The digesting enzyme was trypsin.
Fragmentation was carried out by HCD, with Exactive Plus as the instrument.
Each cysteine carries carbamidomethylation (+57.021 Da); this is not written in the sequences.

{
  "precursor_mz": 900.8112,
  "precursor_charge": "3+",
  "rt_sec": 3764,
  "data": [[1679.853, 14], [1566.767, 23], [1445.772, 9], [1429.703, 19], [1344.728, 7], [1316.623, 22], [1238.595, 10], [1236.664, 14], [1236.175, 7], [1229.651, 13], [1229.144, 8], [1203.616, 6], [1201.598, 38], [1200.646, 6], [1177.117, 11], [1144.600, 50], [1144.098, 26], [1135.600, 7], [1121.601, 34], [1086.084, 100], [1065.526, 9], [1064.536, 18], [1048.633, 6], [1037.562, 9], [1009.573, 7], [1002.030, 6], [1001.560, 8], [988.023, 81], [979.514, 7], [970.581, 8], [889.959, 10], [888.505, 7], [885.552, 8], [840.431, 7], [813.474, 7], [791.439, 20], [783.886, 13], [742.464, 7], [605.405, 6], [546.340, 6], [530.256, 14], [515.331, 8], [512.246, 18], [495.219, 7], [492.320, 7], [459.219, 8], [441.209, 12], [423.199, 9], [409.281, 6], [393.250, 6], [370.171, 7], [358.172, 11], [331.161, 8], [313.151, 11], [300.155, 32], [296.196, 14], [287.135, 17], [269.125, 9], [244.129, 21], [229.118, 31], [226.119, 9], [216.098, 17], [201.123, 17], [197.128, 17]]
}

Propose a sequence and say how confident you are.
TAASQAPVPVVLHLDHGTDFEQVLR, 0.99

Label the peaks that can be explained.
197.128: int. PV
201.123: int. LD-CO
216.098: int. SQ
226.119: b_3-H2O+
229.118: int. LD
244.129: b_3+
269.125: int. ASQ-H2O
287.135: int. ASQ
296.196: int. VPV
313.151: b_4-H2O+
331.161: b_4+
358.172: int. AASQ
393.250: int. PVPV
409.281: int. PVVL
423.199: int. LDHG
441.209: b_5-H2O+
459.219: b_5+
492.320: int. PVPVV
512.246: b_6-H2O+
515.331: y_4+
530.256: b_6+
546.340: int. PVVLH
605.405: int. PVPVVL
783.886: y_13++
791.439: y_6+
840.431: y_14++
889.959: y_15++
979.514: y_17-NH3++
988.023: y_17++
1037.562: y_18++
1064.536: y_9+
1086.084: y_19++
1121.601: y_20++
1177.117: y_21-NH3++
1201.598: y_10+
1229.144: y_22++
1229.651: y_22++ 13C
1316.623: y_11+
1429.703: y_12+
1566.767: y_13+
1679.853: y_14+

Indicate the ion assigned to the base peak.
m/z 1086.084 represents y_19++, namely the last 19 residues (PVPVVLHLDHGTDFEQVLR), charge 2+.

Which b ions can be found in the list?
b3, b4, b5 and b6.